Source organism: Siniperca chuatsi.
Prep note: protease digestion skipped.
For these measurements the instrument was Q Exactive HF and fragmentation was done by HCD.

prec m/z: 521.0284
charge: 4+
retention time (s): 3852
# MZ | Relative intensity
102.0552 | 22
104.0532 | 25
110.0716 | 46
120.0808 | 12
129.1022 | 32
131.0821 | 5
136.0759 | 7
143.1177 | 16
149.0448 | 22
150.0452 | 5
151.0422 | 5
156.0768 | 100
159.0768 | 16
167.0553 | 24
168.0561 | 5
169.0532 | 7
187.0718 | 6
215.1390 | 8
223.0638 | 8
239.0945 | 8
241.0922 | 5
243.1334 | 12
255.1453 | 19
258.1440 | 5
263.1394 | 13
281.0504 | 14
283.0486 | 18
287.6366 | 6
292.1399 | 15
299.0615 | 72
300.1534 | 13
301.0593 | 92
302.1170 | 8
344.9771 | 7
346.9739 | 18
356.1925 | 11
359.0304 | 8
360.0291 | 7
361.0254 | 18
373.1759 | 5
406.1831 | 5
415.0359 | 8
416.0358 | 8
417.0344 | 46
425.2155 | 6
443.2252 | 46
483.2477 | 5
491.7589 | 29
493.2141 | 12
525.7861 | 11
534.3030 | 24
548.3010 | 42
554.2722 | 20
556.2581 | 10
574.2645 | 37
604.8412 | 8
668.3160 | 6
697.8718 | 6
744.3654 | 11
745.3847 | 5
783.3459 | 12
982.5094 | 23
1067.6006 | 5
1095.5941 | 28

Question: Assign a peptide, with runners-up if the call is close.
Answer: AKVIHDNFGIIEGLMSTVH
P(correct): 98%

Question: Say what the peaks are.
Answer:
156.0768	y1
443.2252	y4
110.0716	imm. H
548.3010	b10 2+
574.2645	y5
491.7589	b9 2+
1095.5941	b10
104.0532	imm. M
982.5094	b9
102.0552	imm. E
255.1453	y2
159.0768	internal EG-CO
300.1534	internal IEG
243.1334	internal IE
120.0808	imm. F
744.3654	y7
356.1925	y3
556.2581	y5-H2O
215.1390	internal IE-CO
604.8412	b11 2+
187.0718	internal EG
287.6366	y5 2+
425.2155	y4-H2O
697.8718	b13 2+
483.2477	b9-NH3 2+
1067.6006	a10

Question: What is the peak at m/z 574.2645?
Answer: m/z 574.2645 = y5; the last 5 residues (MSTVH), charge 1+.

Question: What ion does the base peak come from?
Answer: m/z 156.0768, ion y1, the last residue (H), charge 1+.